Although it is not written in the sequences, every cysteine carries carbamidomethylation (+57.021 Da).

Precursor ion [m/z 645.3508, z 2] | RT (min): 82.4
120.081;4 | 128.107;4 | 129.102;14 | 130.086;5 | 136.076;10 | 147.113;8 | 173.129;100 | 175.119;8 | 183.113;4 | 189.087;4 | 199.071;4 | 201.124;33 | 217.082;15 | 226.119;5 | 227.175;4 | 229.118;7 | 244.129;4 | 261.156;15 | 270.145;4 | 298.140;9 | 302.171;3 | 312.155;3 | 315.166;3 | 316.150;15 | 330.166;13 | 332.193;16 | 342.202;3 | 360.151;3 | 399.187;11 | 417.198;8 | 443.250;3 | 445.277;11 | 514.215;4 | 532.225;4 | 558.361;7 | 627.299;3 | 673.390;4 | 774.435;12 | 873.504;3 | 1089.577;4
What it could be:
1) SLDTVTDILANK [0.99]
Mods: none
Monoisotopic mass: 1288.6874 Da
Precursor error: -0.3 ppm
Cleavages seen: 10 of 11
Protein match: Putative NAD(P)H nitroreductase SAV2523 (SAV2523, Q99RB2)
Location: 169-180
Species: Staphylococcus aureus
Observed mass: 1288.687 Da
Order taken from the database: S1-L2
Marked peaks:
120.081;4 unassigned | 128.107;4 unassigned | 129.102;14 y1-H2O | 130.086;5 y1-NH3 | 136.076;10 unassigned | 147.113;8 y1 | 173.129;100 a2 | 175.119;8 unassigned | 183.113;4 b2-H2O | 189.087;4 int(DT-CO) | 199.071;4 int(DT-H2O) | 201.124;33 b2 | 217.082;15 int(DT) | 226.119;5 unassigned | 227.175;4 int(IL) | 229.118;7 int(LD) | 244.129;4 y2-NH3 | 261.156;15 y2 | 270.145;4 unassigned | 298.140;9 b3-H2O | 302.171;3 int(TVT) | 312.155;3 int(LDT-H2O) | 315.166;3 y3-NH3 | 316.150;15 b3 | 330.166;13 int(LDT) | 332.193;16 y3 | 342.202;3 int(DIL) | 360.151;3 unassigned | 399.187;11 b4-H2O | 417.198;8 b4 | 443.250;3 int(TDIL) | 445.277;11 y4 | 514.215;4 unassigned | 532.225;4 unassigned | 558.361;7 y5 | 627.299;3 unassigned | 673.390;4 y6 | 774.435;12 y7 | 873.504;3 y8 | 1089.577;4 y10

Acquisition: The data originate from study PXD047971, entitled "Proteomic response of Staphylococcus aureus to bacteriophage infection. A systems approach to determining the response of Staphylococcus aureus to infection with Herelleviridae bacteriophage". Sample organism: Staphylococcus aureus. The study asks how a phage-resistant clinical Staphylococcus aureus strain of sequence type 239 responds to infection with a Herelleviridae phage. Exponential cultures were either infected with phage vB_SauM-515A1 at MOI 10 or left uninfected for 30 min, in three biological replicates, and analysed by proteomics alongside transcriptomics. The sample: strain: SA191REV (sequence type 239); material: cells; medium: LB. The proteins were cleaved with trypsin. The data come from Q Exactive HF.